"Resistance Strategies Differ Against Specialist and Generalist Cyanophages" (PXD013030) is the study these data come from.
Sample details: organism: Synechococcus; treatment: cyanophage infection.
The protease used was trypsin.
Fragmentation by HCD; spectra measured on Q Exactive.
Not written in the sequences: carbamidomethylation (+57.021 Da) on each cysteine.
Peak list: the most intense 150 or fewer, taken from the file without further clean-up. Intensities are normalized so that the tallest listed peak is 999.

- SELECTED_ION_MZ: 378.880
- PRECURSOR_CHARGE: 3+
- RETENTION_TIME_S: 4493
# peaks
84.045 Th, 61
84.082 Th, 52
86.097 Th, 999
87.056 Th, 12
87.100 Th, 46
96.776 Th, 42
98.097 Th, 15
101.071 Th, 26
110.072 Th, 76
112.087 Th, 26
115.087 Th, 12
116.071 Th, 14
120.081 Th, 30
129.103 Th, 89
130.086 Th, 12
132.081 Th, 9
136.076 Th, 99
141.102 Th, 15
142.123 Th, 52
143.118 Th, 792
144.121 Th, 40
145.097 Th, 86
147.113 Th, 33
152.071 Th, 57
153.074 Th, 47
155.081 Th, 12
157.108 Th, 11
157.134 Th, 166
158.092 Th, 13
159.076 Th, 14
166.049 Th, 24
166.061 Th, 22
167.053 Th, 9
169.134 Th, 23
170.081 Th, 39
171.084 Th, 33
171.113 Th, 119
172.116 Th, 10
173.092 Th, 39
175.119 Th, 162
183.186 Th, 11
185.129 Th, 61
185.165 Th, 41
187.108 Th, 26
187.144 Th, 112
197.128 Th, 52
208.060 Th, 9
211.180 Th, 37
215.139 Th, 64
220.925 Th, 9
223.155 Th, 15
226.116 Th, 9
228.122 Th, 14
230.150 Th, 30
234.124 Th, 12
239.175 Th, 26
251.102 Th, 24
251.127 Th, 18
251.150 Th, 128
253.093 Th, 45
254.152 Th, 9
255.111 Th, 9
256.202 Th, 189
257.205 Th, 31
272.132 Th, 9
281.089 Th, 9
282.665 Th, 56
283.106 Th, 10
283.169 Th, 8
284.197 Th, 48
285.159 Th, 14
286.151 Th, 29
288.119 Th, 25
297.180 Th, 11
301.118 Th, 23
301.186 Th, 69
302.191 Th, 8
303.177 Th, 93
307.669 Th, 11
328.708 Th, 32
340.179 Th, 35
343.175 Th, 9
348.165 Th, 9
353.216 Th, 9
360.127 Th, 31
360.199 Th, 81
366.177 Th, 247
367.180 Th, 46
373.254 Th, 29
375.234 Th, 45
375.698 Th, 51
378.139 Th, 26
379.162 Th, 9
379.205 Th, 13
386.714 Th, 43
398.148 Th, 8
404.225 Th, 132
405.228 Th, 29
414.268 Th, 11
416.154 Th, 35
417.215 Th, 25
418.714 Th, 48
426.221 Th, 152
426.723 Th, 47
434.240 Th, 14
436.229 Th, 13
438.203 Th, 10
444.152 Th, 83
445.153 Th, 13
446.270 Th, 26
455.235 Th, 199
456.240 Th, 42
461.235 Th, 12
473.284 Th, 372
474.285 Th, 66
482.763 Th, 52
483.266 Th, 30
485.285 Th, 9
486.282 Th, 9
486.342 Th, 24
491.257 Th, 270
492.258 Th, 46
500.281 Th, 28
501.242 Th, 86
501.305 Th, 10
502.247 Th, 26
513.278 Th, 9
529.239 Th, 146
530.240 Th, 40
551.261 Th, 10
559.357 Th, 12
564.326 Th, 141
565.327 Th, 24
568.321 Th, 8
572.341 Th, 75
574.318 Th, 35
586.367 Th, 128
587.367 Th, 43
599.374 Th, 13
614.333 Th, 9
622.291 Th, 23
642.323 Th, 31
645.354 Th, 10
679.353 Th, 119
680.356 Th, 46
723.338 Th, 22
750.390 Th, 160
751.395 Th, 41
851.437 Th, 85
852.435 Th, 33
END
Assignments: 86.097 Imm-L/I, 143.118 a2, 256.202 a3, 750.390 y7, 426.221 y8²⁺, 564.326 y5, 171.113 b2, 679.353 y6, 187.144 int(IT-CO), 129.103 y1-H2O, 145.097 int(TA-CO), 851.437 y8, 215.139 int(IT), 282.665 y5²⁺, 197.128 int(IT-H2O), 84.082 Imm-K-NH3, 482.763 y9²⁺, 375.698 y7²⁺, 284.197 b3, 426.723 y8²⁺+i, 87.100 Imm-L/I+i, 680.356 y6+i, 751.395 y7+i, 144.121 a2+i, 173.092 int(TA), 340.179 y6²⁺, 852.435 y8+i, 147.113 y1, 257.205 a3+i, 120.081 Imm-F, 483.266 y9²⁺+i, 112.087 Imm-R-NH3, 417.215 y8-H2O²⁺, 288.119 int(TAD), 565.327 y5+i, 155.081 int(TA-H2O), 130.086 y1-NH3, 172.116 b2+i, 254.152 y4²⁺, 283.169 y5²⁺+i
Top hit: AVITADGGFRK
Confidence: 0.99
Modified residues: none
Elemental formula: C50H83N15O15
Monoisotopic mass: 1133.6193 Da
Backbone bonds with an ion: 7 of 10
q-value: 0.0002
Observed mass: 1133.618 Da